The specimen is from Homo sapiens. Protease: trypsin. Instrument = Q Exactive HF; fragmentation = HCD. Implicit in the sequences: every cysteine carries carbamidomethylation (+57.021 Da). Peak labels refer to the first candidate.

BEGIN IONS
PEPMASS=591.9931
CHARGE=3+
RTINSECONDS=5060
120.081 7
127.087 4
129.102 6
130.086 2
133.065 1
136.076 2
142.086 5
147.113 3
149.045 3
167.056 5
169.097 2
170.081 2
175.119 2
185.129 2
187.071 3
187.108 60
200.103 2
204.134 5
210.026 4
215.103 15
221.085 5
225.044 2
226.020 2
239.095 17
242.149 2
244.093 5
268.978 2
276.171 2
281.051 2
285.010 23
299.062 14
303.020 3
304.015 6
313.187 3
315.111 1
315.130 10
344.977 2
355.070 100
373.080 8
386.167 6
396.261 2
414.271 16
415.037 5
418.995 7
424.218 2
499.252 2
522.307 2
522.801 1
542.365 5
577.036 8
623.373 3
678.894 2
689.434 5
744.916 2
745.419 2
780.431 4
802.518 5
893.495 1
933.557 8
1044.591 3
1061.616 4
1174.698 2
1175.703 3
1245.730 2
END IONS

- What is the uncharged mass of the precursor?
  The neutral mass is 1772.957 Da, from (m/z − 1.00728) × 3.

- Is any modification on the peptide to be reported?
  No.

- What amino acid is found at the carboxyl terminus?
  It is lysine (K).

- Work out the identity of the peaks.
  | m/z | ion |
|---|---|
| 147.11 | y1 |
| 204.13 | y2 |
| 414.27 | y4 |
| 542.37 | y5 |
| 689.43 | y6 |
| 802.52 | y7 |
| 933.56 | y8 |
| 1061.62 | y9 |
| 1174.70 | y10 |
| 1245.73 | y11 |
| 623.37 | y11++ |
| 744.92 | y13++ |
| 780.43 | y14++ |
| 215.10 | b2 |
| 129.10 | y1-H2O |
| 130.09 | y1-NH3 |
| 396.26 | y4-H2O |
| 1044.59 | y9-NH3 |
| 522.80 | y9-NH3++ |
| 678.89 | y12-NH3++ |
| 187.11 | a2 |
| 313.19 | internal QAL |
| 315.13 | internal ADQ |
| 386.17 | internal ADQA |
| 120.08 | imm. F |
| 745.42 | y13++ iso1 |
| 1175.70 | y10 iso1 |

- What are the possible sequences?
  1) DVADQALQMLFKPLGK, 99%

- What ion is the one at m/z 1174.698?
  Assignment for m/z 1174.698: y10, i.e. the last 10 residues (LQMLFKPLGK), charge 1+.

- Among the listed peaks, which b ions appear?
  b2.